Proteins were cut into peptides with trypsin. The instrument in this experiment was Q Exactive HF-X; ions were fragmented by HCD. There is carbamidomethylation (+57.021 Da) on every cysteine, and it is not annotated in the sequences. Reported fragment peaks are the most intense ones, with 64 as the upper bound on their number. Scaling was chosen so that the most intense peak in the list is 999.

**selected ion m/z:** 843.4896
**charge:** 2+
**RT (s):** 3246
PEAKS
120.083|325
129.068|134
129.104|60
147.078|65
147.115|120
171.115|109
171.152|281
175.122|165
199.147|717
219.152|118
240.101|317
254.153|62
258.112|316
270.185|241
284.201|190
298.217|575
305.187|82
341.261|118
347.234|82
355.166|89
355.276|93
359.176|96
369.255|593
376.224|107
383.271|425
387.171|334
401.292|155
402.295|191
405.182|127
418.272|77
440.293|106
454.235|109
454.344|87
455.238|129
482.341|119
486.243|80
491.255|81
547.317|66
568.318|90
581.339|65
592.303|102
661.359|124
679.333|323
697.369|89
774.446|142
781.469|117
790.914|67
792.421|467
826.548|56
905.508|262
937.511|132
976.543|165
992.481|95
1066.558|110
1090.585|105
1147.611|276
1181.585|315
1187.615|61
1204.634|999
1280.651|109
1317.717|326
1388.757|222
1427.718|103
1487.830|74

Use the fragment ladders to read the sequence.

The precursor's neutral mass is 1684.965 Da, given m/z 843.4896 and charge 2+.

y series, read from the C-terminus, starting from water plus a proton (19.018):
y1 147.115: +128.097 = K
y3 305.187: +158.072 = perhaps A + S, or G + T (order unknown)
y4 376.224: +71.037 = A
y5 491.255: +115.031 = D
y6 592.303: +101.048 = T
y7 679.333: +87.030 = S
y8 792.421: +113.088 = L/I
y9 905.508: +113.087 = L/I
y10 976.543: +71.035 = A
y11 1090.585: +114.042 = N
y12 1147.611: +57.026 = G
y13 1204.634: +57.023 = G
y14 1317.717: +113.083 = L/I
y15 1388.757: +71.040 = A
y16 1487.830: +99.073 = V
Gap from the last y ion to MH+: 198.14 = possibly V + V

b ions read from the N-terminal end; the starting point is a proton (1.007):
b2 199.147: +198.140 = possibly V + V
b3 298.217: +99.070 = V
b4 369.255: +71.038 = A
b5 482.341: +113.086 = L/I
b 781.469: +299.128 = a stretch that the mass alone does not identify

The steps fix <gap 198.140>VALGGNALLSTDA<gap 158.072>K, where a mass stands for residues that they leave open. Read L as L or I.

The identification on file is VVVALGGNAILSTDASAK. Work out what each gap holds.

- VV: calculated 198.137, observed 198.140
- SA: calculated 158.069, observed 158.072
Whole peptide: calculated 1684.936 Da, measured 1684.965.

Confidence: 99%
Labelled peaks: 147.115 y1 +K, 305.187 y3 +SA, 376.224 y4 +A, 491.255 y5 +D, 592.303 y6 +T, 679.333 y7 +S, 792.421 y8 +L, 905.508 y9 +I, 976.543 y10 +A, 1090.585 y11 +N, 1147.611 y12 +G, 1204.634 y13 +G, 1317.717 y14 +L, 1388.757 y15 +A, 1487.830 y16 +V, 199.147 b2 +VV, 298.217 b3 +V, 369.255 b4 +A, 482.341 b5 +L, 781.469 b9, 129.104 y1-H2O, 1187.615 y13-NH3, 171.152 a2, 341.261 a4, 454.344 a5, 171.115 internal VA, 270.185 internal VVA, 284.201 internal VAL, 383.271 internal VVAL
Likely also present: EQFVDEYLNEASIK [z=2] - 258.112 b2, 347.234 y3, 405.182 b3, 418.272 y4, 547.317 y5, 661.359 y6, 774.446 y7, 937.511 y8, 1066.558 y9, 1181.585 y10, 1280.651 y11, 1427.718 y12